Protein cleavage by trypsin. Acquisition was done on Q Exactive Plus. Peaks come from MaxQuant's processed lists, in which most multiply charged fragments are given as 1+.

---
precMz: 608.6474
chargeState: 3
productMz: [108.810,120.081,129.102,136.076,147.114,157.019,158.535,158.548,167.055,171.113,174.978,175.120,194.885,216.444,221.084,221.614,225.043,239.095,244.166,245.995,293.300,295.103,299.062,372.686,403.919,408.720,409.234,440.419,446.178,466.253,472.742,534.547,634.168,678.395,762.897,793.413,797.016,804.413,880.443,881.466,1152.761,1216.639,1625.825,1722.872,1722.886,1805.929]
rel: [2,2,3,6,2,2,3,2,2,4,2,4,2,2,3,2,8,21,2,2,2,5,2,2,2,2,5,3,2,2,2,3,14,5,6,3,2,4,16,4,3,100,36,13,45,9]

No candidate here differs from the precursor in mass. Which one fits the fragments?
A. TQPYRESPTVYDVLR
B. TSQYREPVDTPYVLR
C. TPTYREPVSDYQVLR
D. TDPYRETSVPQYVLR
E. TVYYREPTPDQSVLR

C: TPTYREPVSDYQVLR. Matching b and y ions: 2 for A, 2 for B, 8 for C, 3 for D and 2 for E.

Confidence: very strong
Peak identities:
136.08  imm Y
171.11  a2+
175.12  y1+
472.74  b8++
678.40  y5+
762.90  y12++
793.41  y6+
804.41  y13-H2O++
880.44  y7+
1625.83  y13+
1722.89  y14+